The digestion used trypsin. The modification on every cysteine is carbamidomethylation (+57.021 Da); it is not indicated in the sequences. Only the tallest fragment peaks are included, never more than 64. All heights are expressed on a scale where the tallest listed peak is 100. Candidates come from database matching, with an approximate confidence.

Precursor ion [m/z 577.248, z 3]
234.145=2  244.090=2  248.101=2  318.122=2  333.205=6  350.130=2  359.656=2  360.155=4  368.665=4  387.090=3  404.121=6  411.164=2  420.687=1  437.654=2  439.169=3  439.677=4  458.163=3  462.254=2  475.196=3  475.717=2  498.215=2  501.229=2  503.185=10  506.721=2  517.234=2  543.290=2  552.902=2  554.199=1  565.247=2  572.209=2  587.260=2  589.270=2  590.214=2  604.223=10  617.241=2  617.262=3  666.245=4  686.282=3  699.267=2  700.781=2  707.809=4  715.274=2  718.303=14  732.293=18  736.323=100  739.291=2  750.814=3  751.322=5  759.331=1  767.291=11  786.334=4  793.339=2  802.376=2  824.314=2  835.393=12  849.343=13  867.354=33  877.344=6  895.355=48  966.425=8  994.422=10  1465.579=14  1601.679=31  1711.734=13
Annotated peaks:
y2: 234.145
y3: 333.205
y4: 462.254
y6: 736.323
y6++: 368.665
y7: 835.393
y12++: 750.814
y13: 1601.679
b6: 617.262
b7: 732.293
b8: 895.355
b9: 994.422
b12++: 699.267
y6-H2O: 718.303
y6-H2O++: 359.656
y6-NH3++: 360.155
b8-H2O: 877.344
b8-H2O++: 439.169
a6: 589.270
a8: 867.354
a9: 966.425
NE internal: 244.090
CNE internal: 404.121
SHYD internal: 503.185
y12++ 13C: 751.322
Sequence: GATSHYDYVCNEVSK
Assignment confidence: very high
Chemical formula: C73H108N20O27S; Calculated mass: 1728.7413 Da; Intensity explained: 71%; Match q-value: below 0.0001; Observed mass: 1728.722 Da; Stretches of unproven order: G1-A2, S4-Y6, C10-N11, S14-K15